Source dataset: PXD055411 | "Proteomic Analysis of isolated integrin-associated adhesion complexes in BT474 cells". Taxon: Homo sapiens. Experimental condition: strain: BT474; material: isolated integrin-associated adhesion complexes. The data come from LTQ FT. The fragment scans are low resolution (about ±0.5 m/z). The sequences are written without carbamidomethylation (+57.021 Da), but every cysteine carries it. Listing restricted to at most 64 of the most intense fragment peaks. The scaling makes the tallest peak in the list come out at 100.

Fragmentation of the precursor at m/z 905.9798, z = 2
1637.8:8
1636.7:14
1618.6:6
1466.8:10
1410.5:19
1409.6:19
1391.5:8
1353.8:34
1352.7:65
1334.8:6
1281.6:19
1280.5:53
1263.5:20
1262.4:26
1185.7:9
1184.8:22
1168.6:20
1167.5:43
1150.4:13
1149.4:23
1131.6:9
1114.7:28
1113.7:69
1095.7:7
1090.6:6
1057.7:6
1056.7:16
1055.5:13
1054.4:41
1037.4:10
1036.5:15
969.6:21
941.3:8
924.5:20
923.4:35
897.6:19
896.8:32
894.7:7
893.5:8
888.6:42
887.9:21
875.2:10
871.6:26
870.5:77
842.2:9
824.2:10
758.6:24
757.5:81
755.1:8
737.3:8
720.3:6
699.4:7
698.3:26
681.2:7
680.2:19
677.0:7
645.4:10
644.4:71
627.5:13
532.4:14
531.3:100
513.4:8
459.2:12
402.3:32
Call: ACANP(ox)APGSVILLENLR
Estimated confidence: 0.55
Also possible: ACANPAP(ox)GSVILLENLR, probability 0.30; ACANP(ox)PAGSVILLENLR, probability 0.10
Protein: Phosphoglycerate kinase 2 (PGK2, P07205)
Protein positions: 107-123
Measured neutral mass: 1809.945 Da
Peak identities (first sequence):
402.3,y3 +NLR
531.3,y4 +E
644.4,y5 +L
757.5,y6 +L
870.5,y7 +I
969.6,y8 +V
1056.7,y9 +S
1113.7,y10 +G
698.3,b7
842.2,b9 +GS
941.3,b10 +V
1054.4,b11 +I
1167.5,b12 +L
1280.5,b13 +L
1409.6,b14 +E
1636.7,b16 +NL
1095.7,y10-H2O
680.2,b7-H2O
737.3,b8-H2O
923.4,b10-H2O
1036.5,b11-H2O
896.8,parent-H2O^2
532.4,y4 isotope
645.4,y5 isotope
699.4,b7 isotope
758.6,y6 isotope
871.6,y7 isotope
924.5,b10-H2O isotope
1055.5,b11 isotope
1057.7,y9 isotope
1114.7,y10 isotope
1168.6,b12 isotope
1281.6,b13 isotope
1410.5,b14 isotope
1637.8,b16 isotope